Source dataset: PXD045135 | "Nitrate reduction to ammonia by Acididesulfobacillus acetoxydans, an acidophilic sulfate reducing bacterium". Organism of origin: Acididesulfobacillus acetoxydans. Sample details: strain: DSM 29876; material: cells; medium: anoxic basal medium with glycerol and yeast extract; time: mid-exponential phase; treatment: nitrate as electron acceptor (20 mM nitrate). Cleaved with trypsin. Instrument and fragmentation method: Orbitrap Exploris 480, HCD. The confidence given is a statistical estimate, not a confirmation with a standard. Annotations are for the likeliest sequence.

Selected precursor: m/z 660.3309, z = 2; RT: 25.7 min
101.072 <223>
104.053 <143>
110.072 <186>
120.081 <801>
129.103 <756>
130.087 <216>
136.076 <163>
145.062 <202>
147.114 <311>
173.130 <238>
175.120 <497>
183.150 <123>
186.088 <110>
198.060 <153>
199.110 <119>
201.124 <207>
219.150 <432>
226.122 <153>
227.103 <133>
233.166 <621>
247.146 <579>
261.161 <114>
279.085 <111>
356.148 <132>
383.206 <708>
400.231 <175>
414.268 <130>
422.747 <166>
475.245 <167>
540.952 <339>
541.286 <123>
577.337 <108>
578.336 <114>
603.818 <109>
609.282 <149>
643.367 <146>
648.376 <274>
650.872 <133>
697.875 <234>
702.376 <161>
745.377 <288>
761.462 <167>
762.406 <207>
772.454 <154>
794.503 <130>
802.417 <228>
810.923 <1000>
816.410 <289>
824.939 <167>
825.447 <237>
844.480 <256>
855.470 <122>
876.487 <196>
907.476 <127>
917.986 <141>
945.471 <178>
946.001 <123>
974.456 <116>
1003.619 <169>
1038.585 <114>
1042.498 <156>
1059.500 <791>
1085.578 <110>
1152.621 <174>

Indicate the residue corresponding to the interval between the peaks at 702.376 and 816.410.
The observed gap, 114.034, agrees with the residue mass of asparagine (N), 114.043.

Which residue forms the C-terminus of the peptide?
Arginine, R.

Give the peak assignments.
175.120 is y1 +R, 475.245 is y3 +WN, 702.376 is y5 +NL, 816.410 is y6 +N, 945.471 is y7 +E, 1059.500 is y8 +N, 261.161 is b2 +FI, 1042.498 is y8-NH3, 233.166 is a2, 120.081 is imm. F

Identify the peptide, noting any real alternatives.
FINENNLWNR (very high)
Probable co-eluting peptide: SGGQMDRIEKDIAYGPLK, charge 3, m/z 660.01; its peaks: 145.062 is b2, 147.114 is y1, 577.337 is y5, 648.376 is y6, 761.462 is y7, 876.487 is y8